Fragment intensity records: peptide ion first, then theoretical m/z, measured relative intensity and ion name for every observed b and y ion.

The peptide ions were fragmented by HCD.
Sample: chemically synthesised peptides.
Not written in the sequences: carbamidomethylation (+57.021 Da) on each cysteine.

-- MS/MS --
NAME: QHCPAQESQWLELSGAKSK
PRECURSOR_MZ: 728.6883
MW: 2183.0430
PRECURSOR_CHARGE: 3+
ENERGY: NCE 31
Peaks
* 147.113 ... 16 = y1
* 234.145 ... 21 = y2
* 266.125 ... 19 = b2
* 362.240 ... 13 = y3
* 426.155 ... 25 = b3
* 466.774 ... 8 = y9^2+
* 490.298 ... 27 = y5
* 533.722 ... 5 = b9^2+
* 559.814 ... 8 = y10^2+
* 577.330 ... 64 = y6
* 594.245 ... 7 = b5
* 626.762 ... 8 = b10^2+
* 690.414 ... 53 = y7
* 722.304 ... 5 = b6
* 819.457 ... 100 = y8
* 851.346 ... 7 = b7
* 879.955 ... 28 = y16^2+
* 932.541 ... 80 = y9
* 938.378 ... 6 = b8
* 959.970 ... 22 = y17^2+
* 1066.437 ... 20 = b9
* 1118.620 ... 36 = y10
* 1333.711 ... 6 = y12

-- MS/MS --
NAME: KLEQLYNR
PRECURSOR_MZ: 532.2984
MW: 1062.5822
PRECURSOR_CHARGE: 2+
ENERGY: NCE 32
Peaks
* 175.119 ... 18 = y1
* 242.186 ... 19 = b2
* 289.162 ... 12 = y2
* 371.229 ... 9 = b3
* 452.225 ... 31 = y3
* 499.287 ... 1 = b4
* 565.309 ... 29 = y4
* 612.372 ... 3 = b5
* 693.368 ... 41 = y5
* 822.410 ... 100 = y6
* 935.495 ... 74 = y7

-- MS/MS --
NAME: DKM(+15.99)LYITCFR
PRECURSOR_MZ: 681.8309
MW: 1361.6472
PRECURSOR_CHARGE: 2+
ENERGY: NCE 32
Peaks
* 175.119 ... 7 = y1
* 244.129 ... 45 = b2
* 322.187 ... 4 = y2
* 391.165 ... 15 = b3
* 482.218 ... 11 = y3
* 504.249 ... 10 = b4
* 560.270 ... 1 = y8^2+
* 583.266 ... 44 = y4
* 624.317 ... 11 = y9^2+
* 667.312 ... 6 = b5
* 696.350 ... 66 = y5
* 780.396 ... 3 = b6
* 859.413 ... 100 = y6
* 972.497 ... 84 = y7
* 1119.533 ... 24 = y8

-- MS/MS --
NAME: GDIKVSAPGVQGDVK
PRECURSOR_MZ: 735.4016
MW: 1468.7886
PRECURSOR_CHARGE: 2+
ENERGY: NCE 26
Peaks
* 147.113 ... 8 = y1
* 246.181 ... 25 = y2
* 286.140 ... 6 = b3
* 361.208 ... 1 = y3
* 414.235 ... 17 = b4
* 418.230 ... 9 = y4
* 513.303 ... 53 = b5
* 546.288 ... 8 = y5
* 592.835 ... 35 = y12^2+
* 600.335 ... 14 = b6
* 645.357 ... 1 = y6
* 649.377 ... 64 = y13^2+
* 671.372 ... 28 = b7
* 702.378 ... 3 = y7
* 799.431 ... 93 = y8
* 870.468 ... 27 = y9
* 924.515 ... 5 = b10
* 957.500 ... 100 = y10
* 1052.573 ... 5 = b11
* 1056.568 ... 64 = y11
* 1184.663 ... 6 = y12
* 1224.622 ... 12 = b13
* 1323.690 ... 3 = b14

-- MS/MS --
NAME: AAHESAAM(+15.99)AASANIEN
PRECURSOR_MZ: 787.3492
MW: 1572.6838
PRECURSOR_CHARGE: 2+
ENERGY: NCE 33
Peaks
* 133.061 ... 27 = y1
* 262.103 ... 36 = y2
* 280.140 ... 27 = b3
* 375.187 ... 10 = y3
* 393.166 ... 51 = b8^2+
* 409.183 ... 31 = b4
* 428.685 ... 100 = b9^2+
* 464.203 ... 71 = b10^2+
* 489.230 ... 4 = y4
* 496.215 ... 23 = b5
* 507.719 ... 43 = b11^2+
* 543.238 ... 11 = b12^2+
* 560.267 ... 3 = y5
* 567.252 ... 32 = b6
* 600.259 ... 17 = b13^2+
* 638.289 ... 55 = b7
* 647.299 ... 3 = y6
* 656.801 ... 46 = b14^2+
* 721.322 ... 18 = b15^2+
* 785.325 ... 66 = b8
* 856.362 ... 69 = b9
* 927.399 ... 80 = b10
* 1014.431 ... 26 = b11
* 1085.468 ... 17 = b12
* 1199.511 ... 63 = b13
* 1312.595 ... 14 = b14
* 1441.638 ... 2 = b15

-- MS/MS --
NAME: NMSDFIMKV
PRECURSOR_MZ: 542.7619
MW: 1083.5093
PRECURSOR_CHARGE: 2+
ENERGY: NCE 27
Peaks
* 118.086 ... 4 = y1
* 246.091 ... 26 = b2
* 246.181 ... 22 = y2
* 333.123 ... 4 = b3
* 377.222 ... 20 = y3
* 448.150 ... 3 = b4
* 485.740 ... 5 = y8^2+
* 490.306 ... 8 = y4
* 637.374 ... 10 = y5
* 708.302 ... 5 = b6
* 752.401 ... 15 = y6
* 839.433 ... 100 = y7
* 970.474 ... 6 = y8

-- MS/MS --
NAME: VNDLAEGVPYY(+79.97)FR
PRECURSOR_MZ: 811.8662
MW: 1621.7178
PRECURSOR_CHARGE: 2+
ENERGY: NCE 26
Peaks
* 175.119 ... 2 = y1
* 214.119 ... 4 = b2
* 322.187 ... 2 = y2
* 329.146 ... 20 = b3
* 442.230 ... 5 = b4
* 513.267 ... 5 = b5
* 565.217 ... 2 = y3
* 642.309 ... 4 = b6
* 699.331 ... 7 = b7
* 728.280 ... 2 = y4
* 798.399 ... 9 = b8
* 825.333 ... 100 = y5
* 924.402 ... 7 = y6
* 981.423 ... 32 = y7
* 1110.466 ... 12 = y8
* 1181.503 ... 22 = y9
* 1294.587 ... 4 = y10
* 1409.614 ... 3 = y11

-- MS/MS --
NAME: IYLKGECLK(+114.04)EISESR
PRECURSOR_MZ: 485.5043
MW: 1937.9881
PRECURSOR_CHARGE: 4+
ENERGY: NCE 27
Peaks
* 175.119 ... 3 = y1
* 239.616 ... 3 = y4^2+
* 262.151 ... 21 = y2
* 277.155 ... 24 = b2
* 296.158 ... 3 = y5^2+
* 391.194 ... 18 = y3
* 432.718 ... 2 = b7^2+
* 450.236 ... 5 = b10^3+
* 478.226 ... 100 = y4
* 481.749 ... 12 = y7^2+
* 516.941 ... 10 = b12^3+
* 517.259 ... 10 = y12^3+
* 538.291 ... 6 = y8^2+
* 554.954 ... 43 = y13^3+
* 591.310 ... 46 = y5
* 609.309 ... 74 = y14^3+
* 618.306 ... 18 = y9^2+
* 674.850 ... 9 = b10^2+
* 682.827 ... 2 = y10^2+
* 711.338 ... 14 = y11^2+
* 720.352 ... 47 = y6
* 774.908 ... 3 = b12^2+
* 775.386 ... 21 = y12^2+
* 831.928 ... 4 = y13^2+
* 864.428 ... 11 = b7
* 962.490 ... 7 = y7

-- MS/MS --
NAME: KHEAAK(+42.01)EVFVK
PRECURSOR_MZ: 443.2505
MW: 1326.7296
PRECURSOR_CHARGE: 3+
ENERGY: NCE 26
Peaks
* 147.113 ... 45 = y1
* 198.106 ... 1 = b3^2+
* 233.624 ... 9 = b4^2+
* 246.181 ... 28 = y2
* 246.663 ... 2 = y4^2+
* 266.161 ... 12 = b2
* 269.143 ... 11 = b5^2+
* 311.184 ... 1 = y5^2+
* 354.195 ... 50 = b6^2+
* 393.250 ... 46 = y3
* 395.204 ... 10 = b3
* 396.237 ... 29 = y6^2+
* 418.717 ... 37 = b7^2+
* 431.755 ... 12 = y7^2+
* 466.241 ... 16 = b4
* 467.274 ... 5 = y8^2+
* 468.251 ... 34 = b8^2+
* 492.318 ... 56 = y4
* 537.278 ... 38 = b5
* 541.785 ... 15 = b9^2+
* 591.319 ... 6 = b10^2+
* 600.325 ... 10 = y10^2+
* 621.361 ... 100 = y5
* 707.383 ... 13 = b6
* 791.466 ... 30 = y6
* 836.426 ... 20 = b7
* 862.503 ... 7 = y7
* 933.540 ... 1 = y8
* 935.495 ... 13 = b8
* 1082.563 ... 9 = b9

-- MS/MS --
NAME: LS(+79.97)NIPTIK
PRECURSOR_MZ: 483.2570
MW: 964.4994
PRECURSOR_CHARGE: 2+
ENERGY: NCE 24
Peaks
* 147.113 ... 16 = y1
* 260.197 ... 4 = y2
* 281.090 ... 12 = b2
* 361.245 ... 6 = y3
* 395.133 ... 4 = b3
* 458.297 ... 100 = y4
* 508.217 ... 13 = b4
* 571.381 ... 11 = y5
* 685.424 ... 28 = y6
* 852.423 ... 29 = y7

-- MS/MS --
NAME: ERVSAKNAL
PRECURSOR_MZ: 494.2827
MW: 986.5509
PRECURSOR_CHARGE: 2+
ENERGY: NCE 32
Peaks
* 132.102 ... 10 = y1
* 203.139 ... 17 = y2
* 286.151 ... 9 = b2
* 317.182 ... 5 = y3
* 336.195 ... 9 = b6^2+
* 393.217 ... 62 = b7^2+
* 428.735 ... 80 = b8^2+
* 445.277 ... 4 = y4
* 472.251 ... 14 = b4
* 543.289 ... 44 = b5
* 603.346 ... 2 = y6
* 671.383 ... 100 = b6
* 702.414 ... 2 = y7
* 785.426 ... 19 = b7
* 856.464 ... 4 = b8

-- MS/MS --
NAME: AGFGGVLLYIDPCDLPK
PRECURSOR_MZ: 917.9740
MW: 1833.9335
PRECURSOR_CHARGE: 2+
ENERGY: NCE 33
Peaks
* 147.113 ... 2 = y1
* 244.166 ... 16 = y2
* 276.134 ... 2 = b3
* 333.156 ... 2 = b4
* 357.250 ... 7 = y3
* 390.177 ... 8 = b5
* 472.277 ... 4 = y4
* 489.246 ... 17 = b6
* 602.330 ... 13 = b7
* 632.307 ... 2 = y5
* 715.414 ... 7 = b8
* 729.360 ... 100 = y6
* 844.387 ... 19 = y7
* 878.477 ... 1 = b9
* 957.471 ... 19 = y8
* 1120.534 ... 36 = y9
* 1233.618 ... 23 = y10
* 1346.702 ... 22 = y11
* 1445.771 ... 2 = y12
* 1502.792 ... 2 = y13

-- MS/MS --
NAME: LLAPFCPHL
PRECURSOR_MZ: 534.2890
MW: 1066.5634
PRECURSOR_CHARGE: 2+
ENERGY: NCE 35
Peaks
* 132.102 ... 14 = y1
* 227.175 ... 98 = b2
* 269.161 ... 40 = y2
* 298.213 ... 11 = b3
* 337.160 ... 6 = y5^2+
* 366.214 ... 100 = y3
* 385.686 ... 88 = y6^2+
* 421.205 ... 16 = y7^2+
* 526.244 ... 30 = y4
* 673.313 ... 42 = y5
* 770.365 ... 89 = y6
* 841.403 ... 63 = y7
* 954.487 ... 9 = y8

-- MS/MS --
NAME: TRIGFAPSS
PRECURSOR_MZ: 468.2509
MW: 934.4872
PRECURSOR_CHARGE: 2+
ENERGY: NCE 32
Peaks
* 106.050 ... 7 = y1
* 193.082 ... 4 = y2
* 258.156 ... 4 = b2
* 290.135 ... 32 = y3
* 323.687 ... 3 = b6^2+
* 361.172 ... 3 = y4
* 372.214 ... 3 = b7^2+
* 428.262 ... 3 = b4
* 575.330 ... 23 = b5
* 646.367 ... 100 = b6
* 830.452 ... 6 = b8